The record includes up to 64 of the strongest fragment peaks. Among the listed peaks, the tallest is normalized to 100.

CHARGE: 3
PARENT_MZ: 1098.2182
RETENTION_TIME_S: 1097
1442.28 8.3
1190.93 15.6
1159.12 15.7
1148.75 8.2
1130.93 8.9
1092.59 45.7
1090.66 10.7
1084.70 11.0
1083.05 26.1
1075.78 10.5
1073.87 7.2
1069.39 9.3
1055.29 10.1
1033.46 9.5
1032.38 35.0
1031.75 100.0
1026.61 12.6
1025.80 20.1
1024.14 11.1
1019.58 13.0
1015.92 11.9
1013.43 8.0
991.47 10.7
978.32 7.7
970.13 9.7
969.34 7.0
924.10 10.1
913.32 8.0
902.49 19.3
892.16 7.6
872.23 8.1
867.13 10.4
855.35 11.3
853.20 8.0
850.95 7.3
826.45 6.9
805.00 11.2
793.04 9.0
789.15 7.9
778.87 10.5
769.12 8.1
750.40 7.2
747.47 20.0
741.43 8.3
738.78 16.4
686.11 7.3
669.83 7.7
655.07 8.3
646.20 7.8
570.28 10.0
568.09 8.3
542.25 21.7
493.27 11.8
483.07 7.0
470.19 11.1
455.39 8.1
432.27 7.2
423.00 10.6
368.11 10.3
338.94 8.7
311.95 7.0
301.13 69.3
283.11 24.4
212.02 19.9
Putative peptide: LSPNASATSSTTHTTGGQTPSTSSGLHAIQLPGK
Match confidence: very likely
Modifications: none | Formula: C137H226N42O52 | Monoisotopic mass: 3291.6331 Da | Mass error: -0.1 ppm | Matched intensity: 38% | Bond coverage: 11 of 33 | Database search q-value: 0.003 | Precursor neutral mass: 3291.633 Da
Ion assignments: 301.13 = y3, 542.25 = y5, 432.27 = y8++, 655.07 = y13++, 969.34 = y20++, 1019.58 = y21++, 1031.75 = y32+++, 483.07 = b5, 570.28 = b6, 1130.93 = b24++, 1159.12 = b25++, 283.11 = y3-H2O, 892.16 = b19-H2O++, 1092.59 = p-H2O+++

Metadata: The study's record names Drosophila melanogaster and Homo sapiens. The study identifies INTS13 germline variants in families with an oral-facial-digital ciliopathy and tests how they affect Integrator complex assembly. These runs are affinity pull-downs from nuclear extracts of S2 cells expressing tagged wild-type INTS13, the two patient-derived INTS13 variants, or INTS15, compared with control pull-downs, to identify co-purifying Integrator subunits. Sample conditions: strain: S2. Peptides were generated by digestion with trypsin. Run on Orbitrap Fusion. The fragment scans are low resolution (about ±0.5 m/z).